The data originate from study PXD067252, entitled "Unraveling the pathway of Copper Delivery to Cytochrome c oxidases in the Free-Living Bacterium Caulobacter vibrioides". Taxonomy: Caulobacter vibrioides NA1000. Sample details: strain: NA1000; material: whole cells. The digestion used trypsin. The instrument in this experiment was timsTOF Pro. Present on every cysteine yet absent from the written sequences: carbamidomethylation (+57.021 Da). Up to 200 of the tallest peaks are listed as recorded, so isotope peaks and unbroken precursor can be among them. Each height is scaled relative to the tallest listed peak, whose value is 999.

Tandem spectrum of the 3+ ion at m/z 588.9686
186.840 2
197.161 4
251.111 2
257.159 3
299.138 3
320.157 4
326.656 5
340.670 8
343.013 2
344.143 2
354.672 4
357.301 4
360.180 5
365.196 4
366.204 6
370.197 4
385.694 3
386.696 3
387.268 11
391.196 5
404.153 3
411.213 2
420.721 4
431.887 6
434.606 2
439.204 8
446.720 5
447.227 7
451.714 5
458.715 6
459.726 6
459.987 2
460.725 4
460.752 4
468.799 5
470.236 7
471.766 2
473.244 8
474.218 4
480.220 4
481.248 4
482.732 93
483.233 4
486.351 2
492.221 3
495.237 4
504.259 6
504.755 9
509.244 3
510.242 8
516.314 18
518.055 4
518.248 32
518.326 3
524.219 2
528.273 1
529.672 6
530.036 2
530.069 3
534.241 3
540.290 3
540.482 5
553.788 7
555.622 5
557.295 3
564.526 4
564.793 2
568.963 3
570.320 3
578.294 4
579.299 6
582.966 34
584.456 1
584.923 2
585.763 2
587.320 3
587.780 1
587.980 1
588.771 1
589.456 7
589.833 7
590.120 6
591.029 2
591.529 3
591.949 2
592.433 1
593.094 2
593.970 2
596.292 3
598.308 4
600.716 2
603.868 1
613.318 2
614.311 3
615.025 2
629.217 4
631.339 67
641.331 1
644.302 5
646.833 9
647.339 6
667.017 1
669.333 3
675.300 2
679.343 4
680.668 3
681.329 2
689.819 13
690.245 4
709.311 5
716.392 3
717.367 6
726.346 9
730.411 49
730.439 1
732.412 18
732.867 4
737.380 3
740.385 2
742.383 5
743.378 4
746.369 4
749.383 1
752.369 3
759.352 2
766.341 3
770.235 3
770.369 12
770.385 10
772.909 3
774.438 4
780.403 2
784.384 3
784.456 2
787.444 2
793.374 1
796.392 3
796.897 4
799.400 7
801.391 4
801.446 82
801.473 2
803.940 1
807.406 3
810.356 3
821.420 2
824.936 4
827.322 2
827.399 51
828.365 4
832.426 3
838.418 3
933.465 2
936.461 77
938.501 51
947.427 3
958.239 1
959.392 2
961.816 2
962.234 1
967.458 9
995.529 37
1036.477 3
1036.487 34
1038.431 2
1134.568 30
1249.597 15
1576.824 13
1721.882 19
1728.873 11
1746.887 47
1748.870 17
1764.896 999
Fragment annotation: y2-NH3 at 257.159 | b3-H2O at 299.138 | int(VDE) at 344.143 | int(GHAV) at 365.196 | b7++ at 385.694 | y3 at 387.268 | y8-H2O++ at 460.752 | b4 at 473.244 | b9-NH3++ at 474.218 | b9++ at 482.732 | b9++ isotope at 483.233 | int(PAEGH) at 492.221 | b10-H2O++ at 509.244 | y4 at 516.314 | b10++ at 518.248 | y10-H2O++ at 553.788 | parent-H2O+++ at 582.966 | y11++ at 598.308 | y5-H2O at 613.318 | y5-NH3 at 614.311 | y5 at 631.339 | b6 at 641.331 | y12++ at 646.833 | y12++ isotope at 647.339 | b13++ at 689.819 | y6 at 730.411 | a7 at 742.383 | b14++ at 746.369 | b7-H2O at 752.369 | b7 at 770.369 | y14-NH3++ at 780.403 | a8 at 799.400 | y7 at 801.446 | b8 at 827.399 | y15++ at 832.426 | y8 at 938.501 | b9-NH3 at 947.427 | y9 at 995.529 | b11 at 1134.568 | b12 at 1249.597 | y14 at 1576.824 | parent at 1764.896
Top hit: TSQRPAEGHAVDELVR
Confidence: firm
PTMs: none; Calculated monoisotopic mass: 1763.8915 Da; Error: -4.2 ppm; Intensity explained: 72%; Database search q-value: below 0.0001; Protein: Inosine-uridine nucleoside N-ribohydrolase (CCNA_02005, A0A0H3C7Y5); Location: 94-109; Organism: Caulobacter vibrioides; Measured neutral mass: 1763.884 Da